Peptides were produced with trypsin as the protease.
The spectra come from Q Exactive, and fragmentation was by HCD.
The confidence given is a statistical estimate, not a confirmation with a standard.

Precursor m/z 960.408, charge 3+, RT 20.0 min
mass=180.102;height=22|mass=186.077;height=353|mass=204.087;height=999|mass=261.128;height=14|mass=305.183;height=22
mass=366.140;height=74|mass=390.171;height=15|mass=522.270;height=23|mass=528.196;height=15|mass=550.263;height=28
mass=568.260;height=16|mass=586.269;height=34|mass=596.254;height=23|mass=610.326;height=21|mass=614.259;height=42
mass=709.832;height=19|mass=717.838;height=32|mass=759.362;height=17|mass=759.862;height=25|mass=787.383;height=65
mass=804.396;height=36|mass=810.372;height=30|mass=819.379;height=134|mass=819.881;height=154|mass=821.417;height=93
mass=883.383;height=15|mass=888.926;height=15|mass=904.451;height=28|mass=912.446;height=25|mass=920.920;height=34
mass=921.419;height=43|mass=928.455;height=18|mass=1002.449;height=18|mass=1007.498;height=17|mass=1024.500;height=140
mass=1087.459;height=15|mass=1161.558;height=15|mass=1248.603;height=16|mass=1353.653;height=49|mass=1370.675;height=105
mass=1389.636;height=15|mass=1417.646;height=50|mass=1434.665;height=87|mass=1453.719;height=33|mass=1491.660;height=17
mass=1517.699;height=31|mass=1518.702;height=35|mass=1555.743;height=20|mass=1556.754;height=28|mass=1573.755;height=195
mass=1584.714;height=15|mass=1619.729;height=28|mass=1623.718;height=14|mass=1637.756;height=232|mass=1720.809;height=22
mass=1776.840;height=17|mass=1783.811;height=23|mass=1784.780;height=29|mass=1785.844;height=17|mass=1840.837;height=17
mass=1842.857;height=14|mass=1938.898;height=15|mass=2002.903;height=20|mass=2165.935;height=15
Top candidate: IM(+15.99)ESHPN(+1444.53)GTFSAK
Match confidence: 90%
Mods: oxidation on M2 and an N-glycan of composition HexNAc4Hex3Fuc1 on N7 | Chemical formula: C117H187N21O60S | Calculated mass: 2878.1948 Da | Matched intensity: 66% | Bonds covered: 5 of 12 | Order taken from the database: I1-M2, S4-H5, P6-N7, G8-F10, S11-K13
Peaks accounted for: ox HexNAc at 204.087 | ox HexNAc-H2O at 186.077 | Y1 at 1637.756 | Y1++ 13C at 819.881 | Y1++ at 819.379 | y(8) at 821.417 | Y0 at 1434.665 | ox HexHexNAc at 366.140 | Y2++ 13C at 921.419 | b(5) at 614.259 | y(8)-NH3 at 804.396 | Y2++ at 920.920 | a(5) at 586.269 | Y0++ at 717.838 | b(5)-CH4SO at 550.263 | b(5)-H2O at 596.254 | Y1+Fuc at 1783.811 | y(3) at 305.183 | y(6) at 610.326 | Y3 at 2002.903 | Y2 at 1840.837 | ox Hex2HexNAc at 528.196 | b(3) at 390.171 | b(2) at 261.128